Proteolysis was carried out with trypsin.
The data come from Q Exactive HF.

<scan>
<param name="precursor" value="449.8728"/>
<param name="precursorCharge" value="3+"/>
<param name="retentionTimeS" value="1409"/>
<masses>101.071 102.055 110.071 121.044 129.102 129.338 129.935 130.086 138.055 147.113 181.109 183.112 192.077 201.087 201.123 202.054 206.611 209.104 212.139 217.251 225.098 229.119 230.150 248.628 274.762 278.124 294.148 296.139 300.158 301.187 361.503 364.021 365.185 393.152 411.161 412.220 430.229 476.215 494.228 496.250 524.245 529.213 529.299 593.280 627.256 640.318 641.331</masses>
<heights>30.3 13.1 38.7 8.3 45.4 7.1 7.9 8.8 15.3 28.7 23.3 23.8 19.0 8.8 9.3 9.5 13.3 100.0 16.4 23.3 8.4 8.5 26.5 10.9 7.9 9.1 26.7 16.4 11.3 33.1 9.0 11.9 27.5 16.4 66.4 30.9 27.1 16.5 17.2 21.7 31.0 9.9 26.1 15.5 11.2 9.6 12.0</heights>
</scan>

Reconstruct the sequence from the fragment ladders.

Precursor m/z 449.8728, charge 3+, neutral mass 1346.597 Da.

y ions: C-terminus first, starting mass water plus a proton (19.018):
y1 147.113: +128.095 = K
y2 294.148: +147.035 = M(+15.99)
y3 365.185: +71.037 = A
y4 494.228: +129.043 = E
Difference between MH+ and the last y ion: 853.38 = a stretch that the mass alone does not identify

Stepping through the b ions from the N-terminus, beginning from a proton (1.007):
b2 209.104: +208.097 = maybe A + H; order not shown
b3 296.139: +87.035 = S
b4 411.161: +115.022 = D
b5 524.245: +113.084 = L/I
b6 627.256: +103.011 = C

b 627.256 plus y 494.228 differs from the neutral mass plus two protons by 227.13 = maybe A + R, or L/I + N, or Q + V; order not shown

The steps fix [208.097 Da]SDLC[227.13 Da]EAM[+15.9949]K, where a mass stands for residues that they leave open. L = Leu or Ile.

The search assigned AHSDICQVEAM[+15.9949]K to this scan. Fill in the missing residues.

Gap 208.097 -> AH (208.096)
Gap 227.13 -> QV (227.127)
The whole peptide comes to 1346.596 Da, against 1346.597 measured.

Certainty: 99%
Assigned peaks:
209.104 b2
411.161 b4
129.102 y1-H2O
110.071 imm H
301.187 y3-CH4SO
524.245 b5
101.071 imm Q
147.113 y1
365.185 y3
430.229 y4-CH4SO
294.148 y2
230.150 y2-CH4SO
529.299 y5-CH4SO
181.109 a2
496.250 a5
494.228 y4
476.215 y4-H2O
296.139 b3
393.152 b4-H2O
102.055 imm E
627.256 b6
201.123 int DI-CO
278.124 b3-H2O
130.086 y1-NH3
201.087 int EA
229.119 int DI
225.098 int HS